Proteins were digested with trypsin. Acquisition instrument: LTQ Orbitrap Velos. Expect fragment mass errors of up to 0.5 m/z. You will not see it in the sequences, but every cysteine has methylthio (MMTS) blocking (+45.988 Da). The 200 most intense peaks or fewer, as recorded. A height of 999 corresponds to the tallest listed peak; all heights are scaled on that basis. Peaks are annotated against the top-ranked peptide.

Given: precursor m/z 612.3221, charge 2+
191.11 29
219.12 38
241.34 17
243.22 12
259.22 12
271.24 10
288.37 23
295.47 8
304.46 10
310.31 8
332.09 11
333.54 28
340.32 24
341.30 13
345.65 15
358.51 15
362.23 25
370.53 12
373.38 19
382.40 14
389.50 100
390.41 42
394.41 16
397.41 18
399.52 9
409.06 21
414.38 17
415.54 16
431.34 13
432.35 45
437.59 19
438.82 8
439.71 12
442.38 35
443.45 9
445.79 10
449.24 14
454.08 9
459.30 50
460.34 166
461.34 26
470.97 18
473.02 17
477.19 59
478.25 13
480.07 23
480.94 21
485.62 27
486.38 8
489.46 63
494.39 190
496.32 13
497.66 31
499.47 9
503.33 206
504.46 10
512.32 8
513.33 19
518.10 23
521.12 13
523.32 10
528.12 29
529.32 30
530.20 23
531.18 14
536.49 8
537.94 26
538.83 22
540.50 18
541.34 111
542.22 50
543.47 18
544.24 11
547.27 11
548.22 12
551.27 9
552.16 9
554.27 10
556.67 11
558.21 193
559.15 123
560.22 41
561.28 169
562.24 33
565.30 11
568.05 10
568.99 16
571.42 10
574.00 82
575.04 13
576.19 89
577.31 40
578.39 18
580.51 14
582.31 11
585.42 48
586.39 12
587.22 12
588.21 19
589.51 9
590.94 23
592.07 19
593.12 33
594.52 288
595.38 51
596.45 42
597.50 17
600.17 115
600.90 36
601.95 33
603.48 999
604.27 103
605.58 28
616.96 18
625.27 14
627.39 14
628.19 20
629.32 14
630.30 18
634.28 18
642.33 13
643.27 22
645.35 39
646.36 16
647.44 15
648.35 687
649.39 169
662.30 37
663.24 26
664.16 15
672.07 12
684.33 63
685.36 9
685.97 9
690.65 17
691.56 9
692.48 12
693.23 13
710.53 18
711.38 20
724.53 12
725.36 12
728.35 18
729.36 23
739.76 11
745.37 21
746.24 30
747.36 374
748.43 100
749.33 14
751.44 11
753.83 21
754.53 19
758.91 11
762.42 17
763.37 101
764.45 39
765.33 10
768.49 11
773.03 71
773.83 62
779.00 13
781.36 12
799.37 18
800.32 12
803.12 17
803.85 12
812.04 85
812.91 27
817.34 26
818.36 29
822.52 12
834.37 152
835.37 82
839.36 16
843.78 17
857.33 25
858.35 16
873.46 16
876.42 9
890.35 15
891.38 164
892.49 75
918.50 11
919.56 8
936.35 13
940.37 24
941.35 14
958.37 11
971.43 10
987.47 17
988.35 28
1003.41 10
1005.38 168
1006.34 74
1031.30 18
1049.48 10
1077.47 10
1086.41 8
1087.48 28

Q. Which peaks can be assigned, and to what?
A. 460.34 is y4+ | 561.28 is y5+ | 648.35 is y6+ | 747.36 is y7+ | 834.37 is y8+ | 891.38 is y9+ | 1005.38 is y10+ | 503.33 is y10++ | 219.12 is b2+ | 477.19 is b5+ | 576.19 is b6+ | 835.37 is b9+ | 729.36 is y7-H2O+ | 494.39 is y10-H2O++ | 558.21 is b6-H2O+ | 746.24 is b8-H2O+ | 818.36 is b9-NH3+ | 191.11 is a2+ | 603.48 is parent-H2O++ | 461.34 is y4+ M+1 | 478.25 is b5+ M+1 | 562.24 is y5+ M+1 | 577.31 is b6+ M+1 | 649.39 is y6+ M+1 | 748.43 is y7+ M+1 | 892.49 is y9+ M+1 | 1006.34 is y10+ M+1

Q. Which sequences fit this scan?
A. FANGSVSTATLR
Match probability: 99%

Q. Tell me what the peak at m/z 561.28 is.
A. That's y5+ at m/z 561.28, in other words the last 5 residues (TATLR), charge 1+.

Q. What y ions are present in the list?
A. y4, y5, y6, y7, y8, y9 and y10.

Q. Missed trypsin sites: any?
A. Zero.

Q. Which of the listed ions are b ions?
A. b2, b5, b6 and b9.